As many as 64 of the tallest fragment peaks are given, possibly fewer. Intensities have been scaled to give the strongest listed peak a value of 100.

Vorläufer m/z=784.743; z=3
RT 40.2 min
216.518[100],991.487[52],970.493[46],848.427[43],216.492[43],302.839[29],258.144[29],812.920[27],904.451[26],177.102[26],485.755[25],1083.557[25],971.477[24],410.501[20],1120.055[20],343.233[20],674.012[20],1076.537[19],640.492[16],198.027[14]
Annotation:
- y9, 970.493
- y9++, 485.755
- y10 +L, 1083.557
- y16++, 812.920
- y17++ +A, 848.427
- y20++ +SAQ, 991.487
- y22++ +GL, 1076.537
- y23++ +S, 1120.055
- b3 +LSG, 258.144
Possible identities:
  LSGLSAQAGPSGKDLPGPTEERGK - good, 90%
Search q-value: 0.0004; Species: Mus musculus; Precursor neutral mass: 2351.207 Da; Stretches of unproven order: S5-Q7, G9-D14, P16-K24

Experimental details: The biological material was derived from Mus musculus. Recorded for this sample: strain: NRAS-mutated mouse melanoma cells; material: cultured melanoma cells; medium: HAM F-12 with 10% fetal bovine serum; extract: anti-ARAF immunoprecipitation, on-bead tryptic digest. Proteins were subjected to digestion with trypsin. The measurements used Q Exactive HF-X as the mass spectrometer and HCD for fragmentation.